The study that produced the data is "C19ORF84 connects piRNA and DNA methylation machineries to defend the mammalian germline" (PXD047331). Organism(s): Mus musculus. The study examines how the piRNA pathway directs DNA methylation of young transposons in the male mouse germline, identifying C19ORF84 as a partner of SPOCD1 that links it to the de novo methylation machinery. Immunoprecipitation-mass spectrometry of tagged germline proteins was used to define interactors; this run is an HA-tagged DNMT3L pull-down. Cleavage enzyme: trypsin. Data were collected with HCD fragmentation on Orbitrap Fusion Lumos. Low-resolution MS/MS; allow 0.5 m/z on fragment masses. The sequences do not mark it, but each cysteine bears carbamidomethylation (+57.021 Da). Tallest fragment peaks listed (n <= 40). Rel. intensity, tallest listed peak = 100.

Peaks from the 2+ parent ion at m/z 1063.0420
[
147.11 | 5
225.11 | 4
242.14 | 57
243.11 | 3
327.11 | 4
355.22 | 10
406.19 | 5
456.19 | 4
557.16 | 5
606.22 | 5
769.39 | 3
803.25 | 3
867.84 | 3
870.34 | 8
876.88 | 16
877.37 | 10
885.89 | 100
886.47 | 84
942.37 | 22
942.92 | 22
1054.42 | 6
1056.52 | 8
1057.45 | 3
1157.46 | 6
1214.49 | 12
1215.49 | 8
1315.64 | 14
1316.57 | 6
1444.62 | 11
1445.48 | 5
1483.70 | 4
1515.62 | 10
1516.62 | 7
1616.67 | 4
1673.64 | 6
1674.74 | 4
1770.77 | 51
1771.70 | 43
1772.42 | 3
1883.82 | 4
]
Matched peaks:
ion	m/z
y1+ +K	147.11
y4+ +TGT	406.19
y6+ +SI	606.22
y7+ +Y	769.39
y8+ +T	870.34
y9+ +W	1056.52
y10+ +T	1157.46
y11+ +G	1214.49
y12+ +T	1315.64
y13+ +E	1444.62
y14+ +A	1515.62
y15+ +T	1616.67
y16+ +G	1673.64
y17+ +P	1770.77
y17++	885.89
y18+ +I	1883.82
y18++	942.37
b2+ +LQ	242.14
b3+ +I	355.22
y17-H2O++	876.88
b2-NH3+	225.11
a3+	327.11
y9+ iso1	1057.45
y11+ iso1	1215.49
y12+ iso1	1316.57
y13+ iso1	1445.48
y14+ iso1	1516.62
y16+ iso1	1674.74
y17+ iso1	1771.70
Putative peptide: LQIPGTAETGTWTYSITGTK
Confidence: 99%
Theoretical neutral mass: 2124.0739 Da | Precursor mass error: -2.1 ppm | Bond coverage: 15 of 19 | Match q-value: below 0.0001 | Stretches of unproven order: L1-Q2, S15-I16, T17-T19